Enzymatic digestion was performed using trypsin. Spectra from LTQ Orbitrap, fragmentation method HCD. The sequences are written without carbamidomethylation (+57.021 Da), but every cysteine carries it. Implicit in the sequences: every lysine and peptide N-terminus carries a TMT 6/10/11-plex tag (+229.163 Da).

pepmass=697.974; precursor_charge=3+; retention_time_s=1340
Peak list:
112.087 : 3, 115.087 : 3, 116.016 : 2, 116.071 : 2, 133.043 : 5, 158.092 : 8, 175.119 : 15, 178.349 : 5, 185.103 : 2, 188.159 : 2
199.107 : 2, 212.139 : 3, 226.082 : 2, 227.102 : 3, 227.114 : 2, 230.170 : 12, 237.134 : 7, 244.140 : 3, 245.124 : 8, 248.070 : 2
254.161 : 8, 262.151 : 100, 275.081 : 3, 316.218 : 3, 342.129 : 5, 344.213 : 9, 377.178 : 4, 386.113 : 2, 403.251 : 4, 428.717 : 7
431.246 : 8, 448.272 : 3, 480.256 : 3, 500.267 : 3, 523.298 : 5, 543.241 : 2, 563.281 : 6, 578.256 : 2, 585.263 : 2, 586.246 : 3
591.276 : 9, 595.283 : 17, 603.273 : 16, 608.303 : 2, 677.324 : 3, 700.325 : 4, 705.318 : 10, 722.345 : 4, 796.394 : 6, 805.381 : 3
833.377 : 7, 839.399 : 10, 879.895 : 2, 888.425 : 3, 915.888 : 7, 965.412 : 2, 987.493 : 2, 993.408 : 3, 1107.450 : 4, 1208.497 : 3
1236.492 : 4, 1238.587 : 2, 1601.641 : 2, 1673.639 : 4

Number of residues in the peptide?
Number of residues: 15.

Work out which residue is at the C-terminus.
Arginine (R).

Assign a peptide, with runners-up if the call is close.
NSCNQCNEPRPEDSR
Match probability: 0.99
Other possibilities: n/a

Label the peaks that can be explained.
112.087 Imm-R-NH3, 133.043 Imm-C(cam), 158.092 y1-NH3, 175.119 y1, 199.107 EP-CO internal, 227.102 EP internal, 230.170 intact tag, 244.140 y2-H2O, 245.124 y2-NH3, 248.070 SC internal, 254.161 PR internal, 262.151 y2, 275.081 CN internal, 316.218 a1, 342.129 PED internal, 344.213 b1, 377.178 y3, 403.251 a2, 428.717 y7^2+, 431.246 b2, 480.256 EPRP internal, 563.281 a3, 585.263 y5-H2O, 586.246 y5-NH3, 591.276 b3, 595.283 PRPED internal, 603.273 y5, 677.324 a4, 705.318 b4, 805.381 a5, 833.377 b5, 839.399 y7-NH3, 915.888 b13^2+, 965.412 a6, 993.408 b6, 1107.450 b7, 1208.497 a8, 1236.492 b8

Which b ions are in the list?
b1, b2, b3, b4, b5, b6, b7, b8 and b13.